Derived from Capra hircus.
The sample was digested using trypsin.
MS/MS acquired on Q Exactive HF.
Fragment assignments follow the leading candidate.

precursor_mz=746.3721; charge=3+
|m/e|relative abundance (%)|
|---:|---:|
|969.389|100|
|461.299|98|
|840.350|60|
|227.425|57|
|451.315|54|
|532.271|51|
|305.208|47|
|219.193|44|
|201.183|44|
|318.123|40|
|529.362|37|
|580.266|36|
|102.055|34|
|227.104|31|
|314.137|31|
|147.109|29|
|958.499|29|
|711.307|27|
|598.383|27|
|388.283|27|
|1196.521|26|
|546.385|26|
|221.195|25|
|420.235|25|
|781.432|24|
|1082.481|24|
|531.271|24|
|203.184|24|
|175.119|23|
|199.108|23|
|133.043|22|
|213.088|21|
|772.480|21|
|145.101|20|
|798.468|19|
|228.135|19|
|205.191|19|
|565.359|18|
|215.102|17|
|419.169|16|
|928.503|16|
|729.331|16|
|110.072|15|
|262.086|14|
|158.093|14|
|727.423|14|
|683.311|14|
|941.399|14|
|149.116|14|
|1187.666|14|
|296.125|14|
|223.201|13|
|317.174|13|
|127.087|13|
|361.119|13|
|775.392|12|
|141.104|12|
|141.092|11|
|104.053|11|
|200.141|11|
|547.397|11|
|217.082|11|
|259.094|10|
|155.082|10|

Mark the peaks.
102.055 imm. E; 104.053 imm. M; 133.043 imm. C(cam); 420.235 b1; 451.315 y1; 565.359 y2; 580.266 b2; 683.311 a3; 711.307 b3; 781.432 y4; 840.350 b4; 928.503 y5; 941.399 a5; 969.389 b5; 1082.481 b6; 1196.521 b7

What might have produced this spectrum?
(+304.21)-DC(+57.02)MEEINLFSENK(+304.21)
Chance of being right: 99%
Other contenders: none

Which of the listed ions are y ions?
y1, y2, y4 and y5.

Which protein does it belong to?
Nesprin-2 (SYNE2, A0A452F2C5), residues 5936 to 5948 (shared; other genes: 1).